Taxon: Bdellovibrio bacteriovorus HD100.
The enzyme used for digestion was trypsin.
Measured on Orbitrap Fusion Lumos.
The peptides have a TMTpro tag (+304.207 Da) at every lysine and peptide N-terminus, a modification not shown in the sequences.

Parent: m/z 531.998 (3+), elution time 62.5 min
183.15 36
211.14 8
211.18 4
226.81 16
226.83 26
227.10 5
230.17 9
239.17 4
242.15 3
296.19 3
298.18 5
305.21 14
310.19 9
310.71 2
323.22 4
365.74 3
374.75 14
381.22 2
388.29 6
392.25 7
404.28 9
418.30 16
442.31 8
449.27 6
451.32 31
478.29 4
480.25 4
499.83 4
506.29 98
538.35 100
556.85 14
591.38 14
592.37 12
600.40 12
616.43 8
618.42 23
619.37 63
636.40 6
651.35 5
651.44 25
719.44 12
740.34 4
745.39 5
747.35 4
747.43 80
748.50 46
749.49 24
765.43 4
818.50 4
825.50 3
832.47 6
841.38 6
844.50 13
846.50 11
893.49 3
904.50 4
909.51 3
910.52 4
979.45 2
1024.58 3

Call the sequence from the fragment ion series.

With a charge of 3+, the precursor at m/z 531.998 amounts to 1592.972 Da as a neutral molecule.

y ladder, starting at 19.018 for water plus a proton, read from the C-terminus:
y1 451.32: +432.30 = K(+304.21)
y2 538.35: +87.03 = S
y3 651.44: +113.09 = L/I
Between the last y ion and the whole peptide (MH+): 942.54 = unidentified residues

b series, read from the N-terminus, beginning at a proton (1.007):
b1 392.25: +391.24 = S with the terminal +304.21
b2 449.27: +57.02 = G
b3 506.29: +57.02 = G
b4 619.37: +113.08 = L/I
b5 747.43: +128.06 = Q
b6 846.50: +99.07 = V

The complement of y 651.44 lies 97.05 from b 846.50: P

It matches SGGIQVPISK, which is 1592.975 Da by calculation. The mass differences alone cannot distinguish L from I.

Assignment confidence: almost certain, 99%
Identified fragments:
ion	m/z
int PI-28	183.15
int PI	211.14
int IQ	242.15
int PIS	298.18
tag ion	305.21
y4-18(2+)	365.74
y4(2+)	374.75
b1	392.25
b2	449.27
y1	451.32
a3	478.29
b3	506.29
y2	538.35
a4	591.38
b4	619.37
y3	651.44
a5	719.44
b5	747.43
a6	818.50
b6	846.50